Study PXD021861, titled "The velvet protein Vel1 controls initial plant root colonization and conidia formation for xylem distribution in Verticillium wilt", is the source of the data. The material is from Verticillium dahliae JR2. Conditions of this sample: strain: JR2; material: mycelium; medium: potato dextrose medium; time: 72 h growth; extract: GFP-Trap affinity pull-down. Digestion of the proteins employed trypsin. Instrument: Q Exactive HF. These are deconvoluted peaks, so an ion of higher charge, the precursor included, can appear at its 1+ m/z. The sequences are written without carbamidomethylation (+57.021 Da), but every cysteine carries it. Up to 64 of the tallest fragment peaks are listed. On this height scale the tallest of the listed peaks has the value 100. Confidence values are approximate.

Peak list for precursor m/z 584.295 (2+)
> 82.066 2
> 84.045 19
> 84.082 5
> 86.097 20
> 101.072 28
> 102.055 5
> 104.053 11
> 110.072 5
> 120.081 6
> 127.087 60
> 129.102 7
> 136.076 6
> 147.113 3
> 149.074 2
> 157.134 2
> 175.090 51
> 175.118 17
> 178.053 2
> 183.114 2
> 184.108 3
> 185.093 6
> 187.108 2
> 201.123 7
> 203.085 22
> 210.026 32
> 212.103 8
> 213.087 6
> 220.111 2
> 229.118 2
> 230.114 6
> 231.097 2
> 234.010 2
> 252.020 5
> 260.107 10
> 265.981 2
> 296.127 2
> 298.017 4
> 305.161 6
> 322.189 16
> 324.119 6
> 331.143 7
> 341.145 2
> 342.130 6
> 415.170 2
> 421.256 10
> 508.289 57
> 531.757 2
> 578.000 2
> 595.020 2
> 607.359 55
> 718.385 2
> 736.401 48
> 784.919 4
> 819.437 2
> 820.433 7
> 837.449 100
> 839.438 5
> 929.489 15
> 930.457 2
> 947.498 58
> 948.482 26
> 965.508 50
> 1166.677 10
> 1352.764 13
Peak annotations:
| m/z | ion |
|---|---|
| 837.449 | y7 |
| 947.498 | y8-H2O |
| 508.289 | y4 |
| 607.359 | y5 |
| 175.090 | a2 |
| 965.508 | y8 |
| 736.401 | y6 |
| 101.072 | imm. Q |
| 948.482 | y8-NH3 |
| 203.085 | b2 |
| 84.045 | imm. E-H2O |
| 175.118 | y1 |
| 322.189 | y2 |
| 104.053 | imm. M |
| 421.256 | y3 |
| 260.107 | internal MQ |
| 212.103 | internal QT-H2O |
| 331.143 | b3 |
| 201.123 | internal EV-CO |
| 120.081 | imm. F |
| 305.161 | y2-NH3 |
| 230.114 | internal QT |
| 213.087 | internal TE-H2O |
| 102.055 | imm. E |
| 718.385 | y6-H2O |
| 229.118 | internal EV |
| 187.108 | internal VS |
| 231.097 | internal TE |
| 819.437 | y7-H2O |
| 415.170 | b4-NH3 |
Suggested sequence: AMQTEVSVFR (prob. 99%)
Chemical formula: C50H82N14O16S; Calculated mass: 1166.5754 Da; Explained intensity: 72%; Bonds covered: 8 of 9; Measured neutral mass: 1166.575 Da; Order not shown by the fragments: A1-M2